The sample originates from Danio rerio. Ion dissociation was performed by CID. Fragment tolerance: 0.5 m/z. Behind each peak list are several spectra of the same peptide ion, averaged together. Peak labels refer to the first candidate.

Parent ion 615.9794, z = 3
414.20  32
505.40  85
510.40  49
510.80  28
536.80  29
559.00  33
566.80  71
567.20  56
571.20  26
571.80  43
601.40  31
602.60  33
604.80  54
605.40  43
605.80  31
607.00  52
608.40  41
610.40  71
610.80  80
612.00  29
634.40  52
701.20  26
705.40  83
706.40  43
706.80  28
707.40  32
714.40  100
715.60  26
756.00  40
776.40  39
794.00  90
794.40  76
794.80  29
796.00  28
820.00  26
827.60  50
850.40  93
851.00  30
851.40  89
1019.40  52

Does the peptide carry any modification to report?
Negative.

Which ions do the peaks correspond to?
| m/z | ion |
|---|---|
| 505.40 | y4 |
| 634.40 | y5 +E |
| 705.40 | y6 +A |
| 776.40 | y7 +A |
| 1019.40 | y9 +NE |
| 510.40 | y9^2 |
| 566.80 | y10^2 +I |
| 756.00 | y14^2 |
| 601.40 | b6 |
| 714.40 | b7 +L |
| 414.20 | b8^2 +I |
| 571.20 | b11^2 +NEA |
| 607.00 | b12^2 +A |
| 794.00 | b15^2 +ENM |
| 850.40 | b16^2 +L |
| 706.40 | y6 isotope |
| 715.60 | b7 isotope |

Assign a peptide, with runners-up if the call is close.
#1 MGFPPALINEAAENMLK	firm

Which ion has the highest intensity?
At m/z 714.40: b7, corresponding to the first 7 residues (MGFPPAL), charge 1+.

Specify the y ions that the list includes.
y4, y5, y6, y7, y9, y10 and y14.

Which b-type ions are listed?
b6, b7, b8, b11, b12, b15 and b16.

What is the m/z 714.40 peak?
m/z 714.40, ion b7, the first 7 residues (MGFPPAL), charge 1+.